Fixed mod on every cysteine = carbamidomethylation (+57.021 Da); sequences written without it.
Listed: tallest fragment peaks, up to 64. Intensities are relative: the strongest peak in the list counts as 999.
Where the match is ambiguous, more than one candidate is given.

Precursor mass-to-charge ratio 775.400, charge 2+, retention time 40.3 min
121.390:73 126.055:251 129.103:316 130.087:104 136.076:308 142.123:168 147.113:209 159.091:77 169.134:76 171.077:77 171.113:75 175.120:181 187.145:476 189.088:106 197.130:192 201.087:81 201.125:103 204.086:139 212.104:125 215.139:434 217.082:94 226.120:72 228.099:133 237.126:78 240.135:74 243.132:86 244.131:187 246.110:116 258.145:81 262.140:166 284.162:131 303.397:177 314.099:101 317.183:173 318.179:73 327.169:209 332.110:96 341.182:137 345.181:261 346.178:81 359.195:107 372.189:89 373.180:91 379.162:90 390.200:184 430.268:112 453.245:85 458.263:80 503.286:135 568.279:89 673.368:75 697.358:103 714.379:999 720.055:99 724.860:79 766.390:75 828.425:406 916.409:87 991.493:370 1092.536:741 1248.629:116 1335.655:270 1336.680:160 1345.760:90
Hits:
1) ITSGVTYNPNLQDK, very strong
PTMs: none
Chemical formula: C67H108N18O24
Observed mass: 1548.785 Da
Order taken from the database: I1-T2, P9-N10
Explained peaks: y_6 = 714.38, y_9 = 1092.54, a_2 = 187.15, b_2 = 215.14, y_7 = 828.43, y_8 = 991.49, y_1-H2O = 129.10, immonium Y = 136.08, y_12 = 1335.66, int TSGV = 345.18, y_1 = 147.11, b_2-H2O = 197.13, y_2-H2O = 244.13, y_3 = 390.20, y_2 = 262.14, b_4-H2O = 341.18, y_4 = 503.29, int TSG-H2O = 228.10, b_3-H2O = 284.16, int NP = 212.10, y_11 = 1248.63, int TSG = 246.11, a_5 = 430.27, b_4 = 359.20, int TS = 189.09, y_1-NH3 = 130.09, int VT = 201.13, y_6-NH3 = 697.36, int TYN = 379.16, int PNLQD = 568.28, y_3-H2O = 372.19, int PNLQ = 453.25, int GVT = 258.15, b_5 = 458.26, int TS-H2O = 171.08, p-H2O 2+ = 766.39, int GVT-H2O = 240.14

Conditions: The study covers Homo sapiens and Mus musculus. Cleavage enzyme: trypsin. Peptide fragmentation: HCD.